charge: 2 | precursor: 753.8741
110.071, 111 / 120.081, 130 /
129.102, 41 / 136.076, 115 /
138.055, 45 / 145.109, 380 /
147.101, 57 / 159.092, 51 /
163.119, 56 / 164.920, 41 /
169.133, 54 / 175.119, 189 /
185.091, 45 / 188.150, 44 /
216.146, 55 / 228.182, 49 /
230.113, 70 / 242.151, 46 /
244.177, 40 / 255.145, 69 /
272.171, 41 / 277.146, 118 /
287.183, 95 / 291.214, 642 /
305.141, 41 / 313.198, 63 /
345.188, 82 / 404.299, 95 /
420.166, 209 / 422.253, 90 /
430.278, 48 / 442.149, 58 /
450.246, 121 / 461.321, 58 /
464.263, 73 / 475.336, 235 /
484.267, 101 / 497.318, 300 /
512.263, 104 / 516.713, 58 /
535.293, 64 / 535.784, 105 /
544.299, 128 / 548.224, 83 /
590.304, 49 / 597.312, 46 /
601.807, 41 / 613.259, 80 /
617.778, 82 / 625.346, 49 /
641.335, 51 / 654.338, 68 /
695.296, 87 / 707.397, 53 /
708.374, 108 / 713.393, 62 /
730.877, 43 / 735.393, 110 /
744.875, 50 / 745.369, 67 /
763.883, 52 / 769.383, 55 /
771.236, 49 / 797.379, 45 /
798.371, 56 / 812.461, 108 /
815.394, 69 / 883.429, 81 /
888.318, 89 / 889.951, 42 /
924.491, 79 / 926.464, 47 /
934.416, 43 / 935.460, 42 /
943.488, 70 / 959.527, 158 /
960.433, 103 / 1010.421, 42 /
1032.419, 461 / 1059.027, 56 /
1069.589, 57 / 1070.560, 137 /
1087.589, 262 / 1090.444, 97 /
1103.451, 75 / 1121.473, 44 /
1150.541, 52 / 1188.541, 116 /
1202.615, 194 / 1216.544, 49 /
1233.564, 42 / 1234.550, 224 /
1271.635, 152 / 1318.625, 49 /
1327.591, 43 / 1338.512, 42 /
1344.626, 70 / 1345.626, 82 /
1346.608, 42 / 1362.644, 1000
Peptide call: [iTRAQ4plex]-C[Carbamidomethyl]DQFVTDALK[iTRAQ4plex] + a sodium ion in place of a proton (+21.982 Da) (site open)
Match confidence: 0.90
Protein: Izumo sperm-egg fusion protein 1 (Izumo1, Q9D9J7) | Observed mass: 1505.734 Da
Peak annotations:
291.214: y1
1032.419: b7
145.109: tag ion
1087.589: y8
475.336: y3
420.166: b2
1202.615: y9
959.527: y7
1070.560: y8-NH3
120.081: imm F
544.299: y8++
277.146: a1
1188.541: a9
812.461: y6
535.784: y8-NH3++
404.299: y2
695.296: b4
548.224: b3
1103.451: b8
745.369: parent-NH3++
535.293: y8-H2O++
713.393: y5
1069.589: y8-H2O
744.875: parent-H2O++
1216.544: b9
601.807: y9++
305.141: b1

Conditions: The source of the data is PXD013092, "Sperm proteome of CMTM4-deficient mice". The sample derives from Mus musculus. Sample details: material: sperm; itraq mix: Cmtm4 knockout and wild type. Digestion: trypsin. MS used: Q Exactive.